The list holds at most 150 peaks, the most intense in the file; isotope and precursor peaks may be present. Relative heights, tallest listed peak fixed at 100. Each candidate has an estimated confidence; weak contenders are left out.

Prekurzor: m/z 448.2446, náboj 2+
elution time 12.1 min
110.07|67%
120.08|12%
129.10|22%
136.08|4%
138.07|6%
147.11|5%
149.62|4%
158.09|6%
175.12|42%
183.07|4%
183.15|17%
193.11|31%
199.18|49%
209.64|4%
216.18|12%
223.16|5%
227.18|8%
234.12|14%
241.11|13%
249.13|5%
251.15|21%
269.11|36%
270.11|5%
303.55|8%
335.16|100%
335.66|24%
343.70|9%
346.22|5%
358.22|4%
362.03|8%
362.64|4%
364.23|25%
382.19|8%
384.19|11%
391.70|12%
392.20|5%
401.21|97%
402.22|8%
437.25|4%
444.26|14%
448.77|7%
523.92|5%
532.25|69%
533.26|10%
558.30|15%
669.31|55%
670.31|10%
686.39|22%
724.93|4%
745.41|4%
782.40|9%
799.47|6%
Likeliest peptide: ILHMPER
Certainty: 0.99
Modified residues: none | Error: +0.1 ppm | Backbone bonds with an ion: 5 of 6 | Source protein: Uncharacterized protein (H312_00434, A0A059F4Y8) | Residues: 218-224 | Precursor neutral mass: 894.475 Da
Fragment ions: 110.07 -> H immonium | 158.09 -> y1-NH3 | 175.12 -> y1 | 199.18 -> a2 | 223.16 -> internal LH-CO | 227.18 -> b2 | 241.11 -> internal HM-CO | 251.15 -> internal LH | 269.11 -> internal HM | 270.11 -> internal HM 13C | 335.16 -> y5++ | 335.66 -> y5++ 13C | 346.22 -> b3-H2O | 364.23 -> b3 | 382.19 -> internal LHM | 384.19 -> y3-NH3 | 391.70 -> y6++ | 392.20 -> y6++ 13C | 401.21 -> y3 | 402.22 -> y3 13C | 532.25 -> y4 | 533.26 -> y4 13C | 669.31 -> y5 | 670.31 -> y5 13C | 782.40 -> y6

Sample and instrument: Sample origin: Anncaliia algerae. Sample conditions: material: purified polar tubes from germinated spores; extract: sequential extract: 2.5% SDS, then 2.5% SDS with 100 mM DTT. For digestion, trypsin was used. For these measurements the instrument was Q Exactive HF and fragmentation was done by HCD.